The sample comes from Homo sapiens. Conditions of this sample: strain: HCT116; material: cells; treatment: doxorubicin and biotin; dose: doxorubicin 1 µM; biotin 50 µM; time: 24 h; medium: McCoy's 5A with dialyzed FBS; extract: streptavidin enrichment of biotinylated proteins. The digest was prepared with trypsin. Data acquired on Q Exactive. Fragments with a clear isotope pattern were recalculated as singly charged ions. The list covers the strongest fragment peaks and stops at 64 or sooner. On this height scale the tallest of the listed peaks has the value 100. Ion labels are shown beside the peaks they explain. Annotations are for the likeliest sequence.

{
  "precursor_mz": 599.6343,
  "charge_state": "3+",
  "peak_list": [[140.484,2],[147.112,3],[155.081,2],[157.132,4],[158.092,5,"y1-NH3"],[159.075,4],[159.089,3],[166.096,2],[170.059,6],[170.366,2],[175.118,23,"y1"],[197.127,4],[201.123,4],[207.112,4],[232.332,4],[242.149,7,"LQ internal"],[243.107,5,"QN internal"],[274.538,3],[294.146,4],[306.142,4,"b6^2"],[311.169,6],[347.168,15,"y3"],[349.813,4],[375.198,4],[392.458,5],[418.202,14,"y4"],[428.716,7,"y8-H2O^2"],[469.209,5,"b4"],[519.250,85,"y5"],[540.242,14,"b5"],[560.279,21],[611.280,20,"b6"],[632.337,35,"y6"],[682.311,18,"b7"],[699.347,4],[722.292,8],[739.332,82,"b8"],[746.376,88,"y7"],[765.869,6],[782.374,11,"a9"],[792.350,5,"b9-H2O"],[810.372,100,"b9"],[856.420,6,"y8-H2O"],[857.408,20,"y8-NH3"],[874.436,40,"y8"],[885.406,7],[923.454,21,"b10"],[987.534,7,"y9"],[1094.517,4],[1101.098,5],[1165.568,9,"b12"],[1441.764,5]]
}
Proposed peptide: HTTEAAAGALQNITAGDR
Est. probability: 0.99
Formula: C73H121N25O28; Bond coverage: 13 of 17; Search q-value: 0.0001; Protein: Plakophilin-3 (PKP3, Q9Y446); Protein's organism: Homo sapiens; Precursor neutral mass: 1795.881 Da